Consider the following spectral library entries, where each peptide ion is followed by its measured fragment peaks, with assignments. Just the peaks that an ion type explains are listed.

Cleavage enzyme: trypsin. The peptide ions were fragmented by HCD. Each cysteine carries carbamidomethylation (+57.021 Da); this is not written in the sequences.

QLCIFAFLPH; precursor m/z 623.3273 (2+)
86.0971 633 immonium L/I
101.0713 84 a1
110.0716 171 immonium H
120.0810 236 immonium F
133.0432 369 immonium C(cam)
156.0768 454 y1
214.1545 292 a2
219.1134 55 internal FA
224.1392 65 b2-H2O
225.1237 58 b2-NH3
235.1190 459 y2-H2O
242.1499 87 b2
246.1271 139 internal LC-CO
253.1295 999 y2
274.1216 80 internal LC
332.1978 42 internal IFA
384.1694 70 b3-H2O
385.1534 308 b3-NH3
402.1811 70 b3
421.1896 37 internal CIF
492.2275 45 internal CIFA
497.2558 42 b4-H2O
498.2419 49 b4-NH3
513.2822 43 y4
584.3234 60 y5
644.3251 36 b5-H2O
715.3562 86 b6-H2O
731.3888 68 y6
862.4276 83 b7-H2O
Match probability: 0.99

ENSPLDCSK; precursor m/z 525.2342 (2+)
84.0452 727 immonium E-H2O
84.0815 577 immonium K-NH3
86.0972 999 immonium L/I
87.0561 183 immonium N
88.0400 99 immonium D
102.0556 365 a1
129.1025 814 y1-H2O
130.0868 403 y1-NH3
133.0432 106 immonium C(cam)
147.1131 839 y1
157.0971 181 internal SP-CO
167.0817 92 internal SP-H2O
185.0919 109 internal SP
216.0983 121 a2
226.0825 722 b2-H2O
227.0659 113 b2-NH3
234.1442 288 y2
244.0934 286 b2
313.1136 173 b3-H2O
326.1716 163 internal PLD
331.1247 88 b3
360.1729 596 y6++
394.1758 564 y3
509.2032 769 y4
573.2377 91 internal PLDCS
622.2893 555 y5
719.3380 883 y6
806.3743 345 y7
Match probability: 0.99

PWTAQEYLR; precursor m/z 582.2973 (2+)
84.0453 43 immonium E-H2O
86.0972 523 immonium L/I
101.0717 75 immonium Q
136.0760 56 immonium Y
158.0928 31 y1-NH3
159.0918 292 immonium W
175.1192 208 y1
200.1034 22 internal AQ
256.1453 626 a2
271.1772 37 y2-NH3
284.1396 402 b2
288.1347 36 internal WT
288.2036 47 y2
385.1871 73 b3
421.1719 22 internal QEY
430.1946 26 internal TAQE
431.7267 27 y7-H2O++
434.2399 35 y3-NH3
451.2668 112 y3
573.2927 51 precursor-H2O++
580.3094 112 y4
691.3421 40 y5-NH3
708.3675 183 y5
779.4050 301 y6
862.4437 33 y7-H2O
863.4285 44 y7-NH3
880.4528 999 y7
1066.5338 341 y8
Match probability: 0.99

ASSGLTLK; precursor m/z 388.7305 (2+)
60.0453 210 immonium S
74.0609 101 immonium T
84.0815 247 immonium K-NH3
86.0972 999 immonium L/I
129.1026 288 y1-H2O
130.0866 183 y1-NH3
131.0818 301 a2
147.1130 355 y1
159.0769 139 b2
258.1450 74 internal SGL
260.1967 104 y2
359.1928 41 internal SGLT
361.2447 60 y3
531.3502 62 y5
618.3826 141 y6
705.4136 75 y7
Match probability: 0.99

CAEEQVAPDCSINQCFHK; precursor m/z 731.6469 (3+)
204.0806 999 a2
213.0876 495 internal PD
230.1142 178 internal EQ-CO
232.0755 800 b2
240.0982 303 internal EQ-H2O
241.0834 211 internal EE-H2O
258.1098 226 internal EQ
259.0911 145 internal EE
276.0646 148 internal DC
284.1715 271 y2
343.1071 171 b3-H2O
361.1182 946 b3
369.1425 462 internal EEQ-H2O
373.1151 492 internal PDC
387.1546 282 internal EEQ
431.2419 181 y3
490.1590 229 b4
591.2726 279 y4
597.2635 159 y9++
618.2216 235 b5
694.2960 179 y11-H2O++
703.3036 807 y11++
717.2836 190 b6
719.3243 187 y5
738.8207 311 y12++
739.3226 347 y12++ 13C
833.3715 780 y6
843.8751 205 y14-NH3++
946.4683 193 y7
1033.4833 379 y8
1193.5240 226 y9
1308.5598 255 y10
1405.5964 953 y11
1476.6460 250 y12
Match probability: 0.99